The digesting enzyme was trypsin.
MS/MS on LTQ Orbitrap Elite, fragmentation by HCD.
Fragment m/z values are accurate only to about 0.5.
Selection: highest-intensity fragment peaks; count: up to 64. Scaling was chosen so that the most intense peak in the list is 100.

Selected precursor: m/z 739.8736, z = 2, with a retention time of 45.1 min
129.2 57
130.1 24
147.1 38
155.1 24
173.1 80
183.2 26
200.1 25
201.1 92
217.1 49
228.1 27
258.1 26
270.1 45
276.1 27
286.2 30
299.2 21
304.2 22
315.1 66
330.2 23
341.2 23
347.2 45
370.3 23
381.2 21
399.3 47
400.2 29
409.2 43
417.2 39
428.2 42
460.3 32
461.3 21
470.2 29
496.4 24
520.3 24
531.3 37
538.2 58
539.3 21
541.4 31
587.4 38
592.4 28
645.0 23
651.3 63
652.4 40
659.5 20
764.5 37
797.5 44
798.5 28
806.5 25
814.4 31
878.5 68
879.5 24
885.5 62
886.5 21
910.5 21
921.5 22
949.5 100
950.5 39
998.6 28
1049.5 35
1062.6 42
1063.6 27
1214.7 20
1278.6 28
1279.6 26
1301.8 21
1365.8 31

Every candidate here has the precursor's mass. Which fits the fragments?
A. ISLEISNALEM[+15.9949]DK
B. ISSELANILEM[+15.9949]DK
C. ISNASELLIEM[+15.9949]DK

Candidate B, ISSELANILEM[+15.9949]DK.

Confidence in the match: 99%
Peak identities:
129.2 y1-H2O
147.1 y1
173.1 a2
183.2 b2-H2O
201.1 b2
270.1 b3-H2O
399.3 b4-H2O
409.2 y3
417.2 b4
520.3 y4-H2O
538.2 y4
539.3 y4 isotope
651.3 y5
764.5 y6
878.5 y7
879.5 y7 isotope
949.5 y8
950.5 y8 isotope
1062.6 y9
1063.6 y9 isotope
1278.6 y11
1279.6 y11 isotope
1365.8 y12